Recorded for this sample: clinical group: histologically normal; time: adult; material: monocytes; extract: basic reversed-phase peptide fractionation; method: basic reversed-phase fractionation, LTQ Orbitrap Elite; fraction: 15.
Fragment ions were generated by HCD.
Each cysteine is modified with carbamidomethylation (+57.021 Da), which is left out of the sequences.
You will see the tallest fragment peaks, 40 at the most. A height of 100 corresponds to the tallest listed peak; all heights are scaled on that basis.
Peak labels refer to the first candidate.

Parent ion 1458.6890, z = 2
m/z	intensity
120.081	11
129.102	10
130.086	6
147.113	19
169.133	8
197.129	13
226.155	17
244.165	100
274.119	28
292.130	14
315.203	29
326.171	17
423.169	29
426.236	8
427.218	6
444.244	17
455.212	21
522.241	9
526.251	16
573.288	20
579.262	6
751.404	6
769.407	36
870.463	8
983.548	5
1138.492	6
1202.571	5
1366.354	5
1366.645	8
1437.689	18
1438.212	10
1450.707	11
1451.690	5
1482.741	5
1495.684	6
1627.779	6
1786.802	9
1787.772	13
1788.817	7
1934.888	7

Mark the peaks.
147.113 (y1 +K); 244.165 (y2 +P); 315.203 (y3 +A); 444.244 (y4 +E); 573.288 (y5 +E); 769.407 (y7 +PV); 870.463 (y8 +T); 983.548 (y9 +L); 292.130 (b2 +[Carbamyl]-TF); 423.169 (b3 +M); 522.241 (b4 +V); 579.262 (b5 +G); 1786.802 (b15); 129.102 (y1-H2O); 130.086 (y1-NH3); 226.155 (y2-H2O); 426.236 (y4-H2O); 427.218 (y4-NH3); 751.404 (y7-H2O); 274.119 (b2-H2O); 169.133 (internal PV-CO); 197.129 (internal PV); 326.171 (internal PVE); 455.212 (internal PVEE); 526.251 (internal PVEEA); 120.081 (imm F)

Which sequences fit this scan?
- [Carbamyl]-TFMVGSYGPRPEEYEFLTPVEEAPK (almost certain)

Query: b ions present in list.
b2, b3, b4, b5 and b15.

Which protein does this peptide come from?
Rho GDP-dissociation inhibitor 2 (ARHGDIB, P52566), residues 140 to 164.